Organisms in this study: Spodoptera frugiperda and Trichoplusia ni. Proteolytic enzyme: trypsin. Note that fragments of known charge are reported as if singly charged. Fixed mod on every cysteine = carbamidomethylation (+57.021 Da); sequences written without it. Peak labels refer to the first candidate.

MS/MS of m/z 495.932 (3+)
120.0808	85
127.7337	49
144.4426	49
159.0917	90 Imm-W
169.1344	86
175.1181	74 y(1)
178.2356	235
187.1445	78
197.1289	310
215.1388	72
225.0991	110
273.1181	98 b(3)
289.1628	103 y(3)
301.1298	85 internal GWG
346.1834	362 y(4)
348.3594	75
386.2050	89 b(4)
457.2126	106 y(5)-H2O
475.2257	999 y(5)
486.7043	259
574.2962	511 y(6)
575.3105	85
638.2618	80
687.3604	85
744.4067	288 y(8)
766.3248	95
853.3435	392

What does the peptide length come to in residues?
A total of 15 residues.

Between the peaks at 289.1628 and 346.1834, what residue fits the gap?
Delta = 57.0206; match: glycine (G) (residue mass 57.0215).

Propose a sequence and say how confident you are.
GSQLLGWGLVEGGGR, probability 0.99

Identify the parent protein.
TAR DNA-binding protein 43 (LOC126910656, A0A2H1WGD2, Spodoptera frugiperda), residues 254 to 268; the same sequence is also encoded elsewhere (other genes: 1).